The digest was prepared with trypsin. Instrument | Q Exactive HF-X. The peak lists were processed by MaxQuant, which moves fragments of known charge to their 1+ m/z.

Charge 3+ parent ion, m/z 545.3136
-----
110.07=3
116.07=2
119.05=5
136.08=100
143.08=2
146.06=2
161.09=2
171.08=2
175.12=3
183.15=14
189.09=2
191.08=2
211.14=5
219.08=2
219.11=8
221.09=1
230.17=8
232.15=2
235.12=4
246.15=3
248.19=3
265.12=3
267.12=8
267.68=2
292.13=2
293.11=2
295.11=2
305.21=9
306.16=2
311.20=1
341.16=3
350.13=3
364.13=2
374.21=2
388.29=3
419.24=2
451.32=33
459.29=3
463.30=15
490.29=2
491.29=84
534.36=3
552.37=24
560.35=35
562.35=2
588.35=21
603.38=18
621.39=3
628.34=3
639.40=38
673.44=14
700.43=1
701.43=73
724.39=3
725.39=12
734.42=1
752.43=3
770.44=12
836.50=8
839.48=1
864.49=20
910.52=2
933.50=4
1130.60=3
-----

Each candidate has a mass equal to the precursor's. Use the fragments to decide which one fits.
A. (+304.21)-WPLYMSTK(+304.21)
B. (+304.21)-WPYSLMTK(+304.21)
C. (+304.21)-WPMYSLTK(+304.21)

A; (+304.21)-WPLYMSTK(+304.21). The b and y ions that match come to 9 for A, 4 for B and 4 for C.

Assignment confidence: firm, 99%
Identified fragments:
immonium Y: 136.08
internal ST-CO: 161.09
internal ST-H2O: 171.08
internal PL-CO: 183.15
internal ST: 189.09
internal MS-CO: 191.08
internal PL: 211.14
internal MS: 219.08
internal YM-CO: 267.12
y2-H2O++: 267.68
internal YM: 295.11
whole tag: 305.21
y3-H2O++: 311.20
internal PLY: 374.21
y1+: 451.32
a1+: 463.30
b1+: 491.29
y2-H2O+: 534.36
y2+: 552.37
a2+: 560.35
b2+: 588.35
y3-H2O+: 621.39
y3+: 639.40
a3+: 673.44
b3+: 701.43
y4-H2O+: 752.43
y4+: 770.44
a4+: 836.50
b4+: 864.49
y5+: 933.50